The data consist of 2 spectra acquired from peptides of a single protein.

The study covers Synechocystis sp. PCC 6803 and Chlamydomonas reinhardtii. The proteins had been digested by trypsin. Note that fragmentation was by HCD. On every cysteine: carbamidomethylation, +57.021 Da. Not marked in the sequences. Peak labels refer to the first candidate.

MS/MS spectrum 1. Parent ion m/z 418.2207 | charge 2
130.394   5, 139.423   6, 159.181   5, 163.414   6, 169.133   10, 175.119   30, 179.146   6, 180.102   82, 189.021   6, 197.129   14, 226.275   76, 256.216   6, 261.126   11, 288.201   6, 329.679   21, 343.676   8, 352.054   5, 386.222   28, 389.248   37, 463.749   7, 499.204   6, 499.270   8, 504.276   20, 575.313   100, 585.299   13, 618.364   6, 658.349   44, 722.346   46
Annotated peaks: 175.119 [y1 +R]; 288.201 [y2 +L]; 389.248 [y3 +T]; 504.276 [y4 +D]; 575.313 [y5 +A]; 722.346 [y6 +M[Oxidation]]; 261.126 [b2 +LM[Oxidation]]; 658.349 [y6-CH4SO]; 197.129 [b2-CH4SO]; 386.222 [p-CH4SO++]
Putative peptide: LM[Oxidation]ADTLR, probability 99%

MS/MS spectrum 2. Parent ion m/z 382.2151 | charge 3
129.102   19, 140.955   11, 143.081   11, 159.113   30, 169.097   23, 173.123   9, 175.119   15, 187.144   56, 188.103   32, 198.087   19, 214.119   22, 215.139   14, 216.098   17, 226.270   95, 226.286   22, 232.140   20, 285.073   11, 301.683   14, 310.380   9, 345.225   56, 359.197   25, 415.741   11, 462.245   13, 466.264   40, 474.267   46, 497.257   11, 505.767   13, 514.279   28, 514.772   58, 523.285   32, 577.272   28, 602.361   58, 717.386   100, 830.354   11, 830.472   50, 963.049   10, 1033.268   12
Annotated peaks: 175.119 [y1 +R]; 232.140 [y2 +G]; 345.225 [y3 +I]; 474.267 [y4 +E]; 602.361 [y5 +K]; 301.683 [y5++]; 717.386 [y6 +D]; 359.197 [y6++]; 830.472 [y7 +L]; 415.741 [y7++]; 466.264 [y8++ +T]; 523.285 [y9++ +N]; 214.119 [b2 +VN]; 514.279 [y9-H2O++]; 514.772 [y9-NH3++]; 187.144 [int TL-CO]; 188.103 [int NT-CO]; 198.087 [int NT-H2O]; 215.139 [int TL]; 216.098 [int NT]
Putative peptide: VNTLDKEIGR, probability 99%

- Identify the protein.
  Uncharacterized protein (CHLRE_01g001100v5, A0A2K3E4N7, Chlamydomonas reinhardtii).

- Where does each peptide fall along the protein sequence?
  VNTLDKEIGR (220-229), LMADTLR (497-503).

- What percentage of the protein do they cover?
  Covered: 17 of 681 residues = 2%.